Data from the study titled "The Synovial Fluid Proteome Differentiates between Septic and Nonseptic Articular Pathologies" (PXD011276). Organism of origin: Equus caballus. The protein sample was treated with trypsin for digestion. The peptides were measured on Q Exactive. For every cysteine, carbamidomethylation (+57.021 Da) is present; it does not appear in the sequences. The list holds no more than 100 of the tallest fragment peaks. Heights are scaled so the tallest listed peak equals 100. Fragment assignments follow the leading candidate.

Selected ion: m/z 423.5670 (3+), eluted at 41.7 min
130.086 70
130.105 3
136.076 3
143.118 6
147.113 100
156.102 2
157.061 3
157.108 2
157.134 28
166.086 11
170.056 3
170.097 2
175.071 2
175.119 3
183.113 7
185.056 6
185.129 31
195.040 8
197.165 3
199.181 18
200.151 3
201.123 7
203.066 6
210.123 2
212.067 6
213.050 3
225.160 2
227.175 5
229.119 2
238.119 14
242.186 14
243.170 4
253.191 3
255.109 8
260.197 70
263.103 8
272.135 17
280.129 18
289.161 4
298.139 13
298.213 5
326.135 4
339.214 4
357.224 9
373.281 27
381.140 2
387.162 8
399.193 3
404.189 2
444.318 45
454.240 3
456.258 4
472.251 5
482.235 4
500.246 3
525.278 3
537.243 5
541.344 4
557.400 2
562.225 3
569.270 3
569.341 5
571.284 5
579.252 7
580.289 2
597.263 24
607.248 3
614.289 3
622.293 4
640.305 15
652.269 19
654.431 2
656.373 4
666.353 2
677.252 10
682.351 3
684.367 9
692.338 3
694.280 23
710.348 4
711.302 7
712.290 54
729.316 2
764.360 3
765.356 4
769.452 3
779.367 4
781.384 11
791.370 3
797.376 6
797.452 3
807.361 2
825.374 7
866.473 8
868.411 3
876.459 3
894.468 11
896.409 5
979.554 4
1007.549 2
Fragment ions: 130.086 is y1-NH3 | 147.113 is y1 | 157.134 is internal IA-CO | 185.056 is a2 | 185.129 is internal IA | 195.040 is b2-H2O | 199.181 is internal LL-CO | 201.123 is internal LD-CO | 213.050 is b2 | 227.175 is internal LL | 229.119 is internal LD | 242.186 is y2-H2O | 243.170 is y2-NH3 | 260.197 is y2 | 272.135 is internal DR | 298.139 is a3 | 298.213 is internal IAL | 326.135 is b3 | 373.281 is y3 | 387.162 is internal DRD | 404.189 is b7-H2O^2 | 444.318 is y4 | 456.258 is internal RDIA | 482.235 is internal N[-17.0265]LDR | 500.246 is internal LDRD | 557.400 is y5 | 569.270 is a5 | 579.252 is b5-H2O | 597.263 is b5 | 694.280 is b6-H2O | 712.290 is b6 | 797.376 is a7 | 807.361 is b7-H2O | 825.374 is b7 | 868.411 is a8 | 896.409 is b8
Suggested sequence: DN[-17.0265]LDRDIALLK, 65%; DN[-17.0265]LRDDIALLK, 5%; anything else, 30%
Two adjacent residues could be the other way round.